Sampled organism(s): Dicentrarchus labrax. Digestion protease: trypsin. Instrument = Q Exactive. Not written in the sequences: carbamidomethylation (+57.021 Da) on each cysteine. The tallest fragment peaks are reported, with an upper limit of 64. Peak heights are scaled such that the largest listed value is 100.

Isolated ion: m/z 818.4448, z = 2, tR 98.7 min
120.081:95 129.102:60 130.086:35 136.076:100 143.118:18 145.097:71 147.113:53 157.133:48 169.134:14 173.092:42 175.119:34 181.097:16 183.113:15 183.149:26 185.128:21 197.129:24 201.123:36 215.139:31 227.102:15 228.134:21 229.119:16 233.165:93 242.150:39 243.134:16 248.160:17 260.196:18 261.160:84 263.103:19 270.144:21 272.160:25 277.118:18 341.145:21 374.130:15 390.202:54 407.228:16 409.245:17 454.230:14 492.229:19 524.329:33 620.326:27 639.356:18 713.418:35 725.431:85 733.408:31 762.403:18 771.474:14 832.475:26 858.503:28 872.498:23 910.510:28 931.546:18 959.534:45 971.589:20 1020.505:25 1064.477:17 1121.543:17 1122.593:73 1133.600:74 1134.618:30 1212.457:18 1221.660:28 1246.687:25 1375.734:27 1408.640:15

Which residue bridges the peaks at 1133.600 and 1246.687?
Gap of 113.087 observed, consistent with residue mass 113.084 for leucine or isoleucine (L/I).

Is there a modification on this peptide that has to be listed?
Modifications to report: none.

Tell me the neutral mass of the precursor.
Neutral mass: 1634.875 Da; formula: (m/z − 1.00728) × 2.

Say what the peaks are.
147.113 y1 +K, 248.160 y2 +T, 492.229 y4 +DE, 620.326 y5 +K, 733.408 y6 +L, 832.475 y7 +V, 931.546 y8 +V, 1133.600 y10 +SD, 1246.687 y11 +I, 1375.734 y12 +E, 261.160 b2 +LF, 390.202 b3 +E, 129.102 y1-H2O, 130.086 y1-NH3, 233.165 a2, 120.081 imm. F

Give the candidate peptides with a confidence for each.
1. LFEISDVVLKDETK (confidence 99%)

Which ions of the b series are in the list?
b2 and b3.

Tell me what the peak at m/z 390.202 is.
Peak at m/z 390.202, assigned b3: the first 3 residues (LFE), charge 1+.

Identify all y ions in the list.
y1, y2, y4, y5, y6, y7, y8, y10, y11 and y12.